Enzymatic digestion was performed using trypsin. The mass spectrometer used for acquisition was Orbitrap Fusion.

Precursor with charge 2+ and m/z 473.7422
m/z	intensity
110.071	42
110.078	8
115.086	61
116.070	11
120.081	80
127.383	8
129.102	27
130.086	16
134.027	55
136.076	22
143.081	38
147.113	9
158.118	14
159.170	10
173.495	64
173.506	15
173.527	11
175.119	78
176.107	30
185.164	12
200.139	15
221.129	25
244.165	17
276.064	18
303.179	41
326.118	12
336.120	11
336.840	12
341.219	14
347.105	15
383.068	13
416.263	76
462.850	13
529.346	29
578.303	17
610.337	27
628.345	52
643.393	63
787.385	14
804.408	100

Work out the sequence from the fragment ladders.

Precursor at m/z 473.7422 and 2+, hence neutral mass 945.470 Da.

Take water plus a proton (19.018) as the start and read the y series from the C-terminus:
y1 175.119: +156.101 = R
y2 303.179: +128.060 = Q
y3 416.263: +113.084 = L/I
y4 529.346: +113.083 = L/I
y5 643.393: +114.047 = N
y6 804.408: +161.015 = C(+58.01)
Delta (MH+ - last y): 142.07 = perhaps A + A

What the steps support is <142.07>C(+58.01)NLLQR; they leave the rest open. Mass does not tell L from I, so L stands for either.

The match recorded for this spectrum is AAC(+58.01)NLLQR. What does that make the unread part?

AA weighs 142.074, for the gap of 142.07.
The peptide's calculated mass is 945.470 Da.

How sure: 99%
Ion assignments:
- 804.41: y6
- 175.12: y1
- 416.26: y3
- 643.39: y5
- 115.09: a2
- 303.18: y2
- 143.08: b2
- 529.35: y4
- 276.06: internal C(+58.01)N
- 347.11: internal AC(+58.01)N
- 787.39: y6-17
- 341.22: internal NLL